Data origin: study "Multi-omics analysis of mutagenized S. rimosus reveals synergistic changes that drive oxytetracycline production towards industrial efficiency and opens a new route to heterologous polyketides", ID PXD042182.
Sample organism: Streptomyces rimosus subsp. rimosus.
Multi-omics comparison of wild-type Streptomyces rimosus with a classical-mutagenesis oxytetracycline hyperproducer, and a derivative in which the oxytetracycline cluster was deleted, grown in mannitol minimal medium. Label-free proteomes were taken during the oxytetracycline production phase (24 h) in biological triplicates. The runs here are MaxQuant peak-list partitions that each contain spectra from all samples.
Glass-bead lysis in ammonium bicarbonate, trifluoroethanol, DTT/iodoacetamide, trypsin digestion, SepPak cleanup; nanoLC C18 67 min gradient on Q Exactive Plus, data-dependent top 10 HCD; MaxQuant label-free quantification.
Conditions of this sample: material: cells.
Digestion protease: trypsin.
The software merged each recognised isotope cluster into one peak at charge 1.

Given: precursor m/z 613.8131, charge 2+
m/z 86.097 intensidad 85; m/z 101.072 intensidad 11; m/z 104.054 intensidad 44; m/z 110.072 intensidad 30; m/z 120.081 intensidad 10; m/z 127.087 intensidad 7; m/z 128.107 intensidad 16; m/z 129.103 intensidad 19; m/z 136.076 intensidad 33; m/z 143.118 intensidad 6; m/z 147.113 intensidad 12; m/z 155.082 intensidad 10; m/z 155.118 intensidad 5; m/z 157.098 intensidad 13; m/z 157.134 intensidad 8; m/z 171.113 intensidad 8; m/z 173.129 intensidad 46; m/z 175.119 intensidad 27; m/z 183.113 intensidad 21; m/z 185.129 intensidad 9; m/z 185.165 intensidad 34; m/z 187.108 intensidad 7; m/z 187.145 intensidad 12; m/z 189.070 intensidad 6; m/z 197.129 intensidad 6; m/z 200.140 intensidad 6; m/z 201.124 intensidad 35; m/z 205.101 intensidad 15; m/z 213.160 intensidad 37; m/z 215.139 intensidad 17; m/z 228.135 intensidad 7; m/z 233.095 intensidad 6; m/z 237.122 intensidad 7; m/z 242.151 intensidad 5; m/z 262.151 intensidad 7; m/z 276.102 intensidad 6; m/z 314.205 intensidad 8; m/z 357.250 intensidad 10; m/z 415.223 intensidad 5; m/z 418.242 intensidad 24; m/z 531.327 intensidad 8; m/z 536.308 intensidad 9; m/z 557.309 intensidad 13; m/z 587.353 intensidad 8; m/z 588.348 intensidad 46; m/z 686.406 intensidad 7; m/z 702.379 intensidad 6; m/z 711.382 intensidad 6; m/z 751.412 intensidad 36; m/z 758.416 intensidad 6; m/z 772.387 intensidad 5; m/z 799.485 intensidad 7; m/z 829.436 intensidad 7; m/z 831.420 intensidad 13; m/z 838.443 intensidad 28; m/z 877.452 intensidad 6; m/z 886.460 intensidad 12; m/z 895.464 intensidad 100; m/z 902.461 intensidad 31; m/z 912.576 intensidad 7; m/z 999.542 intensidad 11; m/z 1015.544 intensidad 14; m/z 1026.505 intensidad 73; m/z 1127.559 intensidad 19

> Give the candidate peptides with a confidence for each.
VTMGSYGIGVSR
Estimated probability: 99%
Alternatives: none in contention

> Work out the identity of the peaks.
175.119 is y1+, 262.151 is y2+, 418.242 is y4+, 531.327 is y5+, 588.348 is y6+, 751.412 is y7+, 838.443 is y8+, 895.464 is y9+, 1026.505 is y10+, 1127.559 is y11+, 201.124 is b2+, 877.452 is y9-H2O+, 183.113 is b2-H2O+, 173.129 is a2+, 129.103 is int(GV-CO), 143.118 is int(GI-CO), 157.098 is int(GV), 171.113 is int(GI), 187.108 is int(VS), 189.070 is int(MG), 205.101 is int(TM-CO), 228.135 is int(GIG), 233.095 is int(TM), 276.102 is int(MGS), 86.097 is immonium L/I, 104.054 is immonium M, 136.076 is immonium Y